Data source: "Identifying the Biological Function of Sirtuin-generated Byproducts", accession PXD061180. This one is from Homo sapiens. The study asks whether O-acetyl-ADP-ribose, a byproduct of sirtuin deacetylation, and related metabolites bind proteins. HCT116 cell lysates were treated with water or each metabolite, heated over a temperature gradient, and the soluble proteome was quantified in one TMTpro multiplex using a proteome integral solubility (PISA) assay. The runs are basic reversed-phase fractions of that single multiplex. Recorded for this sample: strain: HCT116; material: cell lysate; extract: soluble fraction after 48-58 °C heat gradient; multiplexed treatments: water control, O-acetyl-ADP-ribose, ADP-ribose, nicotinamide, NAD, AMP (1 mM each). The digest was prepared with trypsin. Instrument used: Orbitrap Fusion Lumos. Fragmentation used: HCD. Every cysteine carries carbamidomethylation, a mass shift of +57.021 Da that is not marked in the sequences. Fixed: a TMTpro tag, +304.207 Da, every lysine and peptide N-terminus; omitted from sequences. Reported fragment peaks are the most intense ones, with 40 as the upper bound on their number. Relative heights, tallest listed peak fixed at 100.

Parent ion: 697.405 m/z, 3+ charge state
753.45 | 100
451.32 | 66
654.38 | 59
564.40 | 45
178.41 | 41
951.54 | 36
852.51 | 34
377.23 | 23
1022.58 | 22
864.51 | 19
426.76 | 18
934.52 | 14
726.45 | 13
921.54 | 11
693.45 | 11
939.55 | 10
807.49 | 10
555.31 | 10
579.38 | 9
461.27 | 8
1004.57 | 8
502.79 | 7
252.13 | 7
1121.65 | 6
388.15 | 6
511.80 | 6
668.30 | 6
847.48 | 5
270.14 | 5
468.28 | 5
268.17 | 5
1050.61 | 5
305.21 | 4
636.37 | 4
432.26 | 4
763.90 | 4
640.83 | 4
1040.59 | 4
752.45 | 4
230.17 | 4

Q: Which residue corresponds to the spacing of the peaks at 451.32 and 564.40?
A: Measured gap 113.08 versus residue mass 113.08: a match to leucine or isoleucine (L/I).

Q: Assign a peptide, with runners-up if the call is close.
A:
1) YSVVVSTVSGNELK (0.99)

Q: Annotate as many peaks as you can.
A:
* 753.45 = b4
* 451.32 = y1
* 654.38 = b3
* 564.40 = y2
* 951.54 = y6
* 852.51 = b5
* 1022.58 = b7-H2O
* 864.51 = y5
* 934.52 = y6-NH3
* 921.54 = b6-H2O
* 693.45 = y3
* 939.55 = b6
* 807.49 = y4
* 555.31 = b2
* 1121.65 = b8-H2O
* 388.15 = internal SGNE
* 847.48 = y5-NH3
* 468.28 = b1
* 1050.61 = y7
* 305.21 = cleaved tag
* 636.37 = b3-H2O
* 1040.59 = b7

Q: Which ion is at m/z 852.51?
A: m/z 852.51 is due to b5, that is, the first 5 residues (YSVVV), charge 1+.

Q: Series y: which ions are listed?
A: y1, y2, y3, y4, y5, y6 and y7.

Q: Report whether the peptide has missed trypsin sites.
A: No.